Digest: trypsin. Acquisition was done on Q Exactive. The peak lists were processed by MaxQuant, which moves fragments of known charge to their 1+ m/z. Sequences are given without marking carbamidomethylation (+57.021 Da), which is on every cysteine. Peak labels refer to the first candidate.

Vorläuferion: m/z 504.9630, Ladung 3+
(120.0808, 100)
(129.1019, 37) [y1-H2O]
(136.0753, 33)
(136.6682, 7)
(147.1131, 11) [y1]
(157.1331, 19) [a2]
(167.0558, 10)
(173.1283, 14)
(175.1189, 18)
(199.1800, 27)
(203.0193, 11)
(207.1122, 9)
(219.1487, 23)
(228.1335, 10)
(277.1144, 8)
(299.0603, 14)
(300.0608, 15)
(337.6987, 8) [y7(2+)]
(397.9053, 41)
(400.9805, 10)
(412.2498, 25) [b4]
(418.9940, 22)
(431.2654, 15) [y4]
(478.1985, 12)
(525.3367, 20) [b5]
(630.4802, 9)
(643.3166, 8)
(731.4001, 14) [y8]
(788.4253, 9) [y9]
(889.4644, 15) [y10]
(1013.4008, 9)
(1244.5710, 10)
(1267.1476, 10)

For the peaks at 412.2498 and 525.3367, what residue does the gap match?
A residue mass of 113.0841, that of leucine or isoleucine (L/I), matches the observed gap of 113.0869.

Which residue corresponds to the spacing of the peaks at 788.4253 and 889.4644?
Observed 101.0391, residue mass 101.0477, matched to threonine (T).

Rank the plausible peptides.
LAVQLVTGGSGVNAVK
ID confidence: 99%

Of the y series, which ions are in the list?
y1, y4, y7, y8, y9 and y10.

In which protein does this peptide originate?
D-3-phosphoglycerate dehydrogenase 3, chloroplastic (PGDH3, Q9LT69), residues 383 to 398; the same sequence is also encoded elsewhere (other genes: 2).

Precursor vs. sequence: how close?
Since the calculated m/z is 504.9630, the error works out to 0.0 ppm.

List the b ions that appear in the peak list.
b4 and b5.